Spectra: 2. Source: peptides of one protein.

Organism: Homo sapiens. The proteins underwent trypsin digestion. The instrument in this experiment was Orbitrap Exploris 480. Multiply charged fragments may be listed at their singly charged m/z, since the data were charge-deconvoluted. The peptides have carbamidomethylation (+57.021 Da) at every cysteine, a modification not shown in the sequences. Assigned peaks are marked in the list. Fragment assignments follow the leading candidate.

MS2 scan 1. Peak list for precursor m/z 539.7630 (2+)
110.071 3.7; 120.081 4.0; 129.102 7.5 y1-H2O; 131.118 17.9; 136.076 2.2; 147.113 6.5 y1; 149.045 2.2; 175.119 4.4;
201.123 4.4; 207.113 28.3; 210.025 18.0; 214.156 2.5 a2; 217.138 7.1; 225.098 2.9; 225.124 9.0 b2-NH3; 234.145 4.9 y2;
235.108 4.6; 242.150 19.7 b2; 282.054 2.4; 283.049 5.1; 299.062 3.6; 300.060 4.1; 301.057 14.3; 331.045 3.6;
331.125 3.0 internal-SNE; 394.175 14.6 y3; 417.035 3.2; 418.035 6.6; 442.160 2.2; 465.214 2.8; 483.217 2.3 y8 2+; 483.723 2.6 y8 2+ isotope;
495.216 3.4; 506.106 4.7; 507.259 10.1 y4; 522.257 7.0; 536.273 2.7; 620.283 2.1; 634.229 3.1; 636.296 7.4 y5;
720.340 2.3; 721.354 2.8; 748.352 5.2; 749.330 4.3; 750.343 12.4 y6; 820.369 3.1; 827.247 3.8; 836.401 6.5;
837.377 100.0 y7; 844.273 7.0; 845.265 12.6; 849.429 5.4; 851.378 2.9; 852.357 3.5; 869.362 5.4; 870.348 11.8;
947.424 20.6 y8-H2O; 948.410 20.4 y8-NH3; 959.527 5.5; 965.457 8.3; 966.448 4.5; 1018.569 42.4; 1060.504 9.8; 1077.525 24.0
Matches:
1. IQSNELCSK (99%)

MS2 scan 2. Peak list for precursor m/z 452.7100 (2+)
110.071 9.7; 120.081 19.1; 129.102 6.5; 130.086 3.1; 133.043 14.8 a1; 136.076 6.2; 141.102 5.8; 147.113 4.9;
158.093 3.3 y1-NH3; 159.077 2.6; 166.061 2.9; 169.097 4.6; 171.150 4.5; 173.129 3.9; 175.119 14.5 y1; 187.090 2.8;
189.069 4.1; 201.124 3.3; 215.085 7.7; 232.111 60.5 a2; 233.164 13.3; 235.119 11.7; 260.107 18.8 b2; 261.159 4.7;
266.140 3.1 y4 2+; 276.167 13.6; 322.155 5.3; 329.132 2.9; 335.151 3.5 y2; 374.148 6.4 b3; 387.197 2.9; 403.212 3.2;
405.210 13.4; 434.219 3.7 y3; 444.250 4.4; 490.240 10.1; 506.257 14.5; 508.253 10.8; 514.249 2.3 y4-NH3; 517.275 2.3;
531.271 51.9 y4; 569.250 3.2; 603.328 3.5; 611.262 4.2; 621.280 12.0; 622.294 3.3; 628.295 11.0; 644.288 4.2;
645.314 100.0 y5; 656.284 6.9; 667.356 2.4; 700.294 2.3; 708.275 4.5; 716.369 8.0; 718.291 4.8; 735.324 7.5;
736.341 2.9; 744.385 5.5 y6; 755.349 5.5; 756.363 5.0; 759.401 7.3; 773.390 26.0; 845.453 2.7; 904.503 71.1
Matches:
1. CVNPVCR (99%)

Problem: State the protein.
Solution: Ferrochelatase, mitochondrial (FECH, P22830).

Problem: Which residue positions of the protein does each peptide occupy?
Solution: IQSNELCSK (389-397), CVNPVCR (406-412).

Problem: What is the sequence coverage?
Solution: covered=16; length=423 residues; coverage=4%